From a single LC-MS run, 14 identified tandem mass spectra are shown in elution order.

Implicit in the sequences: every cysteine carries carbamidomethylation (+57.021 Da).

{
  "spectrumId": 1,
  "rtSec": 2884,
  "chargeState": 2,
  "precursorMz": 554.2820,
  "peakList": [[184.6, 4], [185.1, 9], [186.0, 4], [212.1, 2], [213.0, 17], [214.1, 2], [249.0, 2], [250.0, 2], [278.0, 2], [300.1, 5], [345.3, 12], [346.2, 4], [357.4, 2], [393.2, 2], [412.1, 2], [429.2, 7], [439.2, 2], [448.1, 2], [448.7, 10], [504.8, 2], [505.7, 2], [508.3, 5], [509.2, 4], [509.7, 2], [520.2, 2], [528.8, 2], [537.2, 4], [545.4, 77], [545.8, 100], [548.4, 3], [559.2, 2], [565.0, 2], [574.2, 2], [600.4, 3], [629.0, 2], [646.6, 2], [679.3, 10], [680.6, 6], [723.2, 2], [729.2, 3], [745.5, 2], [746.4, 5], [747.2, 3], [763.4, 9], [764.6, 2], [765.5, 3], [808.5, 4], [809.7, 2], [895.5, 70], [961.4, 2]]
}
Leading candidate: VLSEGNYPTK
How sure: 99%
Modified residues: none; Elemental formula: C49H78N12O17; Backbone bonds with an ion: 6 of 9; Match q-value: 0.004
Assignments:
ion	m/z
y3	345.3
y4	508.3
y6	679.3
y7	808.5
y8	895.5
y8 2+	448.7
b2	213.0
b3	300.1
b4	429.2
b6	600.4
b7	763.4
b9	961.4
b7-NH3	746.4
a2	185.1
p-H2O 2+	545.4
b7-NH3 isotope	747.2
y7 isotope	809.7

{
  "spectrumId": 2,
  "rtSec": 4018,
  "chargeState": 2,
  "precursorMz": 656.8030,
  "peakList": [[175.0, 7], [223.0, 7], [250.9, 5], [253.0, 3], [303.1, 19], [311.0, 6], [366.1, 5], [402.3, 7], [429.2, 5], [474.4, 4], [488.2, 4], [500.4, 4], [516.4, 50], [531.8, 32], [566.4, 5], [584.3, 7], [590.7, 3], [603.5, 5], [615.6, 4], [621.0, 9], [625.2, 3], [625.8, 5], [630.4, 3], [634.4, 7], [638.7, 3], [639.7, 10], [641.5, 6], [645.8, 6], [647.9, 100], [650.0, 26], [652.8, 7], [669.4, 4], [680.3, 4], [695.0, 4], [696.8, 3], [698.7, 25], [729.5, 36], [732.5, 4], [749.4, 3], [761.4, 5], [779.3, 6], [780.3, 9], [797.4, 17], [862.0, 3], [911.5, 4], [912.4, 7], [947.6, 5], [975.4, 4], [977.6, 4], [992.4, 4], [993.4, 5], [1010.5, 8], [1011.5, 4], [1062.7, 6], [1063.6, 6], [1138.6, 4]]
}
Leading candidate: SYDSMNVNVQR
How sure: 99%
Modified residues: none; Elemental formula: C53H85N17O20S; Backbone bonds with an ion: 7 of 10; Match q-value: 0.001
Assignments:
ion	m/z
y2	303.1
y3	402.3
y4	516.4
y6	729.5
y8	947.6
y8 2+	474.4
y9	1062.7
y9 2+	531.8
b3	366.1
b5	584.3
b7	797.4
b8	911.5
b9	1010.5
b10	1138.6
b5-H2O	566.4
b6-H2O	680.3
b7-H2O	779.3
b7-NH3	780.3
b9-NH3	993.4
p-H2O 2+	647.9
b9 isotope	1011.5

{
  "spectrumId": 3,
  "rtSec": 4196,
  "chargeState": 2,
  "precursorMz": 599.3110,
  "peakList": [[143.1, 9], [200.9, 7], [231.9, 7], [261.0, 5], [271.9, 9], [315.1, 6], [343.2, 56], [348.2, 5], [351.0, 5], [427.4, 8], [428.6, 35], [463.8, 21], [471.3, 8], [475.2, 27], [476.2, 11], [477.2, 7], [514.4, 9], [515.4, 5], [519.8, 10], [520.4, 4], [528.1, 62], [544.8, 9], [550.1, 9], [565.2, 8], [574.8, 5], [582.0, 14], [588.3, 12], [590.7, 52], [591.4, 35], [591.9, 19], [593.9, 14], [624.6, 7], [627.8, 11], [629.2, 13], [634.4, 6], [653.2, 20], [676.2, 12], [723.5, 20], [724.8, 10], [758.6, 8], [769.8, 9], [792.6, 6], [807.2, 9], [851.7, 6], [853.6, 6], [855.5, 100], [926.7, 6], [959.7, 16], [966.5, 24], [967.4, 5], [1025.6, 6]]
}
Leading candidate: AAEAPGLIQDGR
How sure: 99%
Modified residues: none; Elemental formula: C50H84N16O18; Backbone bonds with an ion: 7 of 11; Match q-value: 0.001
Assignments:
ion	m/z
y4	475.2
y5	588.3
y8	855.5
y8 2+	428.6
y9 2+	463.8
y10 2+	528.1
b2	143.1
b4	343.2
b8	723.5
b9	851.7
b10	966.5
a4	315.1
p-H2O 2+	590.7
y4 isotope	476.2
b10 isotope	967.4

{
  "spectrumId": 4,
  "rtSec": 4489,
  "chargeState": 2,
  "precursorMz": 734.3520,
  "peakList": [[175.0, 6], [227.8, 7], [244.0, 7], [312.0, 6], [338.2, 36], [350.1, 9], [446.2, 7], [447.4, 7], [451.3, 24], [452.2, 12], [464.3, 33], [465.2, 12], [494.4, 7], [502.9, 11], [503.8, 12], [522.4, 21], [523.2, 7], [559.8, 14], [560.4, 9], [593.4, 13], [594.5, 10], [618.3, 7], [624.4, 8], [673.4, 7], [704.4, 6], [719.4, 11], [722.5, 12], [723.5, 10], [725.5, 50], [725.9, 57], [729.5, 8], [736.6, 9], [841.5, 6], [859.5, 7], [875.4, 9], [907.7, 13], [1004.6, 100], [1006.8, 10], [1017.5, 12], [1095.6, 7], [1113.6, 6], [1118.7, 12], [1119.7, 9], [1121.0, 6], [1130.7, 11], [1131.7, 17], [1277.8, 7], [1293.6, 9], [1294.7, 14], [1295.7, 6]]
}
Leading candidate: YGENPGQEAALYR
How sure: 99%
Modified residues: none; Elemental formula: C64H94N18O22; Backbone bonds with an ion: 11 of 12; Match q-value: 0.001
Assignments:
ion	m/z
y2	338.2
y3	451.3
y4	522.4
y5	593.4
y6	722.5
y8	907.7
y9	1004.6
y9 2+	502.9
y10	1118.7
y10 2+	559.8
y11 2+	624.4
b3	350.1
b4	464.3
b6	618.3
b8	875.4
b10	1017.5
b11	1130.7
b12	1293.6
y6-H2O	704.4
b4-H2O	446.2
b7-NH3	729.5
b11-NH3	1113.6
p-H2O 2+	725.5
b4 isotope	465.2
y10 isotope	1119.7

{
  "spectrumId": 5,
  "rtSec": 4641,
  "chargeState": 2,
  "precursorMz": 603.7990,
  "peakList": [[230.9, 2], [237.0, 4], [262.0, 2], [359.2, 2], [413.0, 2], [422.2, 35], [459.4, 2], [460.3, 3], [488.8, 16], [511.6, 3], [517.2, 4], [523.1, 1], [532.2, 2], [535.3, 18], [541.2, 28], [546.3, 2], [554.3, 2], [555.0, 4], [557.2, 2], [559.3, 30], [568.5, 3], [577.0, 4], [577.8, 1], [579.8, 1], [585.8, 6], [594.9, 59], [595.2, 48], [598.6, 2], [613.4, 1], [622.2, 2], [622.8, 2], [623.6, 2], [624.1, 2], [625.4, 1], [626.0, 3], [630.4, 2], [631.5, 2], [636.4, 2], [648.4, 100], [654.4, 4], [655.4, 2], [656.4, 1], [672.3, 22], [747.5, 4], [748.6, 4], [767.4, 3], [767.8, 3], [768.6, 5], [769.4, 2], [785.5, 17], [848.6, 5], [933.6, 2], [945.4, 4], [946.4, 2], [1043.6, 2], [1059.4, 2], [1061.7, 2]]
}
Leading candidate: DDQTVLLCDK
How sure: 99%
Modified residues: only the fixed ones; Elemental formula: C49H83N13O20S; Backbone bonds with an ion: 8 of 9; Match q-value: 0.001
Assignments:
ion	m/z
y3	422.2
y4	535.3
y5	648.4
y6	747.5
y7	848.6
y8 2+	488.8
y9 2+	546.3
b3	359.2
b4	460.3
b5	559.3
b6	672.3
b7	785.5
b8	945.4
y4-H2O	517.2
y5-H2O	630.4
b5-H2O	541.2
b6-H2O	654.4
b9-NH3	1043.6
p-H2O 2+	594.9
b8 isotope	946.4

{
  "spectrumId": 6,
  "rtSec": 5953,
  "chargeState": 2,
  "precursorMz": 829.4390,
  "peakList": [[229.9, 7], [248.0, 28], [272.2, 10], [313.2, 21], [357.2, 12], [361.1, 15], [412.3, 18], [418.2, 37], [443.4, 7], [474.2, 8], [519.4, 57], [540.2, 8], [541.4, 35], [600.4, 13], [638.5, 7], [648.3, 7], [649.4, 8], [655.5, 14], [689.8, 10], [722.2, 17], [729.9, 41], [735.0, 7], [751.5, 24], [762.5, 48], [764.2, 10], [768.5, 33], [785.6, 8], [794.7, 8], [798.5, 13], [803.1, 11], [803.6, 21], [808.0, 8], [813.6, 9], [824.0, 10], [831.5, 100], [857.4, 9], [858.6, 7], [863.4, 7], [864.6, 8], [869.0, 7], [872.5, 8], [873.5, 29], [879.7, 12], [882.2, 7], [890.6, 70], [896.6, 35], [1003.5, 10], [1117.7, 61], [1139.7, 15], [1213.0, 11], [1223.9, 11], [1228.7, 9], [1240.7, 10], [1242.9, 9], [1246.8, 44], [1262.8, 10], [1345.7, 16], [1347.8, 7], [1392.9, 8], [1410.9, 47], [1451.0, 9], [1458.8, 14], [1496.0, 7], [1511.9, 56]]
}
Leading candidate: AQIVENIQDQTGLTK
How sure: 99%
Modified residues: none; Elemental formula: C70H120N20O26; Backbone bonds with an ion: 12 of 14; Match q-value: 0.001
Assignments:
ion	m/z
y2	248.0
y3	361.1
y4	418.2
y5	519.4
y7	762.5
y8	890.6
y9	1003.5
y10	1117.7
y11	1246.8
y12	1345.7
y13	1458.8
y13 2+	729.9
b3	313.2
b4	412.3
b5	541.4
b6	655.5
b7	768.5
b8	896.6
b10	1139.7
b11	1240.7
b13	1410.9
b14	1511.9
y8-H2O	872.5
y8-NH3	873.5
y11-H2O	1228.7
b6-NH3	638.5
b7-NH3	751.5
b13-H2O	1392.9

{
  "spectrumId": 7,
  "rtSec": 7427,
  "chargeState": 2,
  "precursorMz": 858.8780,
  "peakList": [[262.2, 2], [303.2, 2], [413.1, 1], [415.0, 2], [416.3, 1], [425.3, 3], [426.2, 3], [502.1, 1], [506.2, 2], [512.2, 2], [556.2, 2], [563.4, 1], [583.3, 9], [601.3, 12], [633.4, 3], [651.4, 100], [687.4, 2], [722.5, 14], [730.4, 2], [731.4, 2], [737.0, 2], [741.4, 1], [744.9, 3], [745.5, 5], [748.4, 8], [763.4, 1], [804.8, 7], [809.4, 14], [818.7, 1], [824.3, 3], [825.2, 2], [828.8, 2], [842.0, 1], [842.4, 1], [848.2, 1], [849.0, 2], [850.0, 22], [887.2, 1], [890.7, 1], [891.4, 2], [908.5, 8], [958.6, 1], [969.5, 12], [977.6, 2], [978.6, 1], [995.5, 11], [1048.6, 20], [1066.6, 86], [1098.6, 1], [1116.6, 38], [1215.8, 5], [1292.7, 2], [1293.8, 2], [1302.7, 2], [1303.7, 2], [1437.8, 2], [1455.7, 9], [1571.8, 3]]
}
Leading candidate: DIDASVFCSAPEYDK
How sure: 99%
Modified residues: only the fixed ones; Elemental formula: C74H109N17O28S; Backbone bonds with an ion: 10 of 14; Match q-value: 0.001
Assignments:
ion	m/z
y3	425.3
y5	651.4
y6	722.5
y7	809.4
y8	969.5
y9	1116.6
y10	1215.8
y12 2+	687.4
y13 2+	744.9
b6	601.3
b7	748.4
b8	908.5
b9	995.5
b10	1066.6
b12	1292.7
b13	1455.7
y5-H2O	633.4
b6-H2O	583.3
b7-NH3	731.4
b9-H2O	977.6
b10-H2O	1048.6
p-H2O 2+	850.0
b9-H2O isotope	978.6
b12 isotope	1293.8

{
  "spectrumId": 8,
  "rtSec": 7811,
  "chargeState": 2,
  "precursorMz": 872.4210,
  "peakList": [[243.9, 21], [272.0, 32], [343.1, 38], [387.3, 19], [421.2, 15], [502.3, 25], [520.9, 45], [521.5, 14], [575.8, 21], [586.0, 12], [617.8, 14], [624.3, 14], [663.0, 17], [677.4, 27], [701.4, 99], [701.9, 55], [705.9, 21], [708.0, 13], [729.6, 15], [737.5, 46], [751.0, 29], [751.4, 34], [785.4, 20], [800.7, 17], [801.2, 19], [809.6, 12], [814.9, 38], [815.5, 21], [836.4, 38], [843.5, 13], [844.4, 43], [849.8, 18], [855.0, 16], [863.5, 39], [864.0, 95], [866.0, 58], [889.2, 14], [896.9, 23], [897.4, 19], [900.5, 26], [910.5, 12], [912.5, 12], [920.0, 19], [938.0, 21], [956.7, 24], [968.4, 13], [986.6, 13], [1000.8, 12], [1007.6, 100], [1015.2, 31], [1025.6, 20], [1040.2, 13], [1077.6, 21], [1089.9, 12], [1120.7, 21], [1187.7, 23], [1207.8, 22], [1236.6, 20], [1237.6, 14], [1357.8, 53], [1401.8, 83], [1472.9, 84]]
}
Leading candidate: DQVPIAIYDVQDDPR
How sure: 99%
Modified residues: none; Elemental formula: C76H118N20O27; Backbone bonds with an ion: 10 of 14; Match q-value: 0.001
Assignments:
ion	m/z
y2	272.0
y3	387.3
y4	502.3
y6	729.6
y7	844.4
y8	1007.6
y9	1120.7
y12	1401.8
y12 2+	701.4
y13 2+	751.0
y14 2+	814.9
b2	243.9
b3	343.1
b6	624.3
b7	737.5
b8	900.5
b12	1357.8
b13	1472.9
p-H2O 2+	863.5

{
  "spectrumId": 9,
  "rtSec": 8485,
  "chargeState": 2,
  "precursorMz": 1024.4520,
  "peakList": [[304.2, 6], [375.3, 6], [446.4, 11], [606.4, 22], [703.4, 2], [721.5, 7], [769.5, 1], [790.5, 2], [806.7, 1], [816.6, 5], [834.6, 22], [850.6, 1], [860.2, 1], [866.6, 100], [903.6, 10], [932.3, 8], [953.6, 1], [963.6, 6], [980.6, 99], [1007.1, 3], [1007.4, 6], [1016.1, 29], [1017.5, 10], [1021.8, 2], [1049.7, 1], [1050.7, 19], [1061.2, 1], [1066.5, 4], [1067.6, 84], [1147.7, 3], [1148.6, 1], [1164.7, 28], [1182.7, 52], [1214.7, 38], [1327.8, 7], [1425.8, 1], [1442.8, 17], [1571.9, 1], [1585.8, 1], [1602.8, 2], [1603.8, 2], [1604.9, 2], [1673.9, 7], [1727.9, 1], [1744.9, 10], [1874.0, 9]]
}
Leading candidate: IAEYEDLFSNPYCAAER
How sure: 99%
Modified residues: only the fixed ones; Elemental formula: C90H130N22O31S; Backbone bonds with an ion: 11 of 16; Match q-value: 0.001
Assignments:
ion	m/z
y2	304.2
y3	375.3
y4	446.4
y6	769.5
y7	866.6
y8	980.6
y9	1067.6
y10	1214.7
y11	1327.8
y13	1571.9
b6	721.5
b7	834.6
b10	1182.7
b13	1602.8
b14	1673.9
b15	1744.9
b16	1874.0
b6-H2O	703.4
b7-H2O	816.6
b9-H2O	1050.7
b10-H2O	1164.7
b13-NH3	1585.8
b15-NH3	1727.9
y5 or b5	606.4
y12 or b12	1442.8
b13 isotope	1603.8

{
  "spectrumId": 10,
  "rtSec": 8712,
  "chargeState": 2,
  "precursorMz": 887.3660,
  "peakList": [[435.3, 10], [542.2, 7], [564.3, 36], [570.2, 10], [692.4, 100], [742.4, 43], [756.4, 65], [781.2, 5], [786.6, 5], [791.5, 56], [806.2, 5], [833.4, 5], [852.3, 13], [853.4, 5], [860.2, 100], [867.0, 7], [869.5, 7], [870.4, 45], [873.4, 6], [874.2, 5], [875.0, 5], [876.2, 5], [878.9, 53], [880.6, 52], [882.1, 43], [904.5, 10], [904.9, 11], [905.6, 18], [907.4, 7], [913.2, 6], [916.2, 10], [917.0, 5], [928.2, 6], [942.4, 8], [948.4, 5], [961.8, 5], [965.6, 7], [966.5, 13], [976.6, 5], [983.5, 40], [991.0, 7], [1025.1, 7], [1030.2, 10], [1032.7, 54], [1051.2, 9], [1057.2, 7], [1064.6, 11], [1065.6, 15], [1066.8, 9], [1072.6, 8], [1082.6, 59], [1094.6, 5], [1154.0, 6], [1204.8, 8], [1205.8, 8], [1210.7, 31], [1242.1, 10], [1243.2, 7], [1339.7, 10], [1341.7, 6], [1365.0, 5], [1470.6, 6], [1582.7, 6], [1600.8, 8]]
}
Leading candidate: FDFCGDGALVQEMER
How sure: 99%
Modified residues: only the fixed ones; Elemental formula: C75H112N20O26S2; Backbone bonds with an ion: 9 of 14; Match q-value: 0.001
Assignments:
ion	m/z
y3	435.3
y4	564.3
y5	692.4
y6	791.5
y7	904.5
y9	1032.7
y11	1204.8
y13 2+	756.4
b4	570.2
b6	742.4
b8	870.4
b9	983.5
b10	1082.6
b11	1210.7
b12	1339.7
b13	1470.6
b8-H2O	852.3
b9-H2O	965.6
b10-H2O	1064.6
b14-NH3	1582.7
a4	542.2
b8-H2O isotope	853.4

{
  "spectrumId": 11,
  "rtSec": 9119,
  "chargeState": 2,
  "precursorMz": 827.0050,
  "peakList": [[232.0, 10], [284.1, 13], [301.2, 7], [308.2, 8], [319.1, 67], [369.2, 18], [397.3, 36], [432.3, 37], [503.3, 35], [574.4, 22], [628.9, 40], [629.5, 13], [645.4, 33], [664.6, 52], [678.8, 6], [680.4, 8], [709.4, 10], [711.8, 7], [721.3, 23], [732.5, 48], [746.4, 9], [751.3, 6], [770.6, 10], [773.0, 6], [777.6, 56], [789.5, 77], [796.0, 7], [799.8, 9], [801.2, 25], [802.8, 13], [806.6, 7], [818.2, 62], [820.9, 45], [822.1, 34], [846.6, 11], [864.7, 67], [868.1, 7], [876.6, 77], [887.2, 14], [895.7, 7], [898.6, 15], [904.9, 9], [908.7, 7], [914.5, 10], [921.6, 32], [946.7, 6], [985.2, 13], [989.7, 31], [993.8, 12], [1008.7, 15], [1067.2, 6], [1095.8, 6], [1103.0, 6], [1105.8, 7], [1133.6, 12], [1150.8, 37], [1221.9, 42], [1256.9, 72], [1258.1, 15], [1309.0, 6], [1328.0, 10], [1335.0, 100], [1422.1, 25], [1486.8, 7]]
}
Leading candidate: LVIAPGLLSGSAAAISGR
How sure: 99%
Modified residues: none; Elemental formula: C73H129N21O22; Backbone bonds with an ion: 13 of 17; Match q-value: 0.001
Assignments:
ion	m/z
y3	319.1
y4	432.3
y5	503.3
y6	574.4
y7	645.4
y8	732.5
y9	789.5
y10	876.6
y11	989.7
y14	1256.9
y14 2+	628.9
y15	1328.0
y16 2+	721.3
y17 2+	770.6
b4	397.3
b7	664.6
b8	777.6
b9	864.7
b10	921.6
b11	1008.7
b13	1150.8
b14	1221.9
b15	1335.0
y3-H2O	301.2
b3-H2O	308.2
b9-H2O	846.6
p-H2O 2+	818.2
y14 isotope	1258.1

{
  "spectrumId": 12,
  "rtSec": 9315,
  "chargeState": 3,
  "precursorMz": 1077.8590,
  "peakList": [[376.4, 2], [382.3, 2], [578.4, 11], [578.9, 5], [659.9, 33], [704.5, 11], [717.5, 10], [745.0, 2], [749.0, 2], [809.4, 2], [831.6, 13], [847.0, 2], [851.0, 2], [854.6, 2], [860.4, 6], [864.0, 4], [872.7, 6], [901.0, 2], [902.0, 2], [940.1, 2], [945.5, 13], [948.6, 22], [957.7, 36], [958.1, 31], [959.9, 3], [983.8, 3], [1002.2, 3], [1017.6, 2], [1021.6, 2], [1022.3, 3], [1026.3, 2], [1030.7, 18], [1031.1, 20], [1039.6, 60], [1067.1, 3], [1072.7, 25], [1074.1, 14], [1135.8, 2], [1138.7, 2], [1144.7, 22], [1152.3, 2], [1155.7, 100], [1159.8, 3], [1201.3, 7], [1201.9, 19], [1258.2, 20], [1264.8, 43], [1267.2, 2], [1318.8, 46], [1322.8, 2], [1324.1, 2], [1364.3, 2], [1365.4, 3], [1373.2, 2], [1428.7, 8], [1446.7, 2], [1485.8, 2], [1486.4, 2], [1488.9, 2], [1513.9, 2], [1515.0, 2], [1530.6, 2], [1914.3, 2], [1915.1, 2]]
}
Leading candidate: LNIFTDPQRPMTVTEGIYPINNPDENSR
How sure: 99%
Modified residues: none; Elemental formula: C140H219N39O47S; Backbone bonds with an ion: 10 of 27; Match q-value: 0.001
Assignments:
ion	m/z
y3	376.4
y6	717.5
y7	831.6
y8	945.5
y10	1155.7
y10 2+	578.4
y11	1318.8
y11 2+	659.9
y13	1488.9
y13 2+	745.0
y15 2+	860.4
y19 2+	1074.1
y22 2+	1264.8
b6	704.5
b13	1513.9
b15 2+	872.7
b17	1914.3
b17 2+	957.7
b21 2+	1201.3
b22 2+	1258.2
b25 2+	1428.7
b17-H2O 2+	948.6
b13 isotope	1515.0
b17 isotope	1915.1

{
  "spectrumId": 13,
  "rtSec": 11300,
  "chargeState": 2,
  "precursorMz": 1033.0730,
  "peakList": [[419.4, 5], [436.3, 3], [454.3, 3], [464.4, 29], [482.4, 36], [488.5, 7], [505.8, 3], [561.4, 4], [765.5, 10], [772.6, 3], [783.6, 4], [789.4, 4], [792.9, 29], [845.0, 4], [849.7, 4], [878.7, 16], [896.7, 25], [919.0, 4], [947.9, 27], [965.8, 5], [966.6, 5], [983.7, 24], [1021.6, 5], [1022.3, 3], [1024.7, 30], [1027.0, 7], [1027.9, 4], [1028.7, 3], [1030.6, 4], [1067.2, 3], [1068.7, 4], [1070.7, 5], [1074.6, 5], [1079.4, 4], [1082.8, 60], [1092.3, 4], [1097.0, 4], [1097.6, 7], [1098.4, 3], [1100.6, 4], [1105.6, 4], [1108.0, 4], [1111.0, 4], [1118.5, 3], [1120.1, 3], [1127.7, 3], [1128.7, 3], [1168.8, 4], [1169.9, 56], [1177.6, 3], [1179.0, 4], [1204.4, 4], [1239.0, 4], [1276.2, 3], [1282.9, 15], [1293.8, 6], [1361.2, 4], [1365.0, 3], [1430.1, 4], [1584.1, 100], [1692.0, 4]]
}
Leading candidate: LGPTLPGFLSPNVANVLVEK
How sure: 90%
Modified residues: none; Elemental formula: C96H157N23O27; Backbone bonds with an ion: 9 of 19; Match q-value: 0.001
Assignments:
ion	m/z
y4	488.5
y7	772.6
y10	1082.8
y11	1169.9
y12	1282.9
y13	1430.1
y15	1584.1
y15 2+	792.9
y18 2+	947.9
b5	482.4
b8	783.6
b9	896.7
b10	983.7
b13	1293.8
b14	1365.0
b5-H2O	464.4
b6-H2O	561.4
b8-H2O	765.5
b9-H2O	878.7
b10-H2O	965.8

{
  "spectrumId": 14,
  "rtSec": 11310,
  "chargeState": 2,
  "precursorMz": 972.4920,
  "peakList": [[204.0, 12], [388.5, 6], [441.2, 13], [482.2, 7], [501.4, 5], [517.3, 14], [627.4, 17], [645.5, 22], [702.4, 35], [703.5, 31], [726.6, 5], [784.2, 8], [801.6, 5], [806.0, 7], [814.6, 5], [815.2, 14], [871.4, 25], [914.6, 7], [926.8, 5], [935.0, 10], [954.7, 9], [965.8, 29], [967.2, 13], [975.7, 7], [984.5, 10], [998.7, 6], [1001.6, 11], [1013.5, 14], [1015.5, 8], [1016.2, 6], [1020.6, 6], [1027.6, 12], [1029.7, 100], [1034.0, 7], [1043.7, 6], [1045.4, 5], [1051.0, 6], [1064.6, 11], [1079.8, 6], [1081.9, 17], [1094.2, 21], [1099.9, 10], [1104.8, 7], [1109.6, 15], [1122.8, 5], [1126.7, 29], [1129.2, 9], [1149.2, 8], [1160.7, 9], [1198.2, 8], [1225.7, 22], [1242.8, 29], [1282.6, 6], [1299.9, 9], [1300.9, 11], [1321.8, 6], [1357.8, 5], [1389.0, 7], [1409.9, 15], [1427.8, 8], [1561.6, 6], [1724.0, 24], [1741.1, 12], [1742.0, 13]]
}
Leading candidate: QAAITADLMDIVGGAEALKG
How sure: 99%
Modified residues: none; Elemental formula: C83H142N22O29S; Backbone bonds with an ion: 10 of 19; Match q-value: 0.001
Assignments:
ion	m/z
y4	388.5
y5	517.3
y7	645.5
y8	702.4
y9	801.6
y10	914.6
y11	1029.7
y12	1160.7
b12	1242.8
b15	1427.8
b18	1741.1
b19 2+	935.0
y7-H2O	627.4
b10-NH3	1013.5
b11-NH3	1126.7
b12-NH3	1225.7
b13-NH3	1282.6
b15-H2O	1409.9
b18-NH3	1724.0
b18 isotope	1742.0

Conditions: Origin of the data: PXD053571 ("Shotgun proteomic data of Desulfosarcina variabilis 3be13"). The biological source of the sample is Desulfosarcina variabilis str. Montpellier. Cell pellets lysed in urea/thiourea, reduced, alkylated, trypsin digested in solution; nanoLC 240-min gradient, captive spray, amaZon speed ETD ion trap, positive mode, top 20 MS/MS. Sample conditions: strain: 3be13; material: cell pellet. The digest was prepared with trypsin. Instrument | Bruker Daltonics amaZon series. Low-resolution MS/MS; allow 0.5 m/z on fragment masses.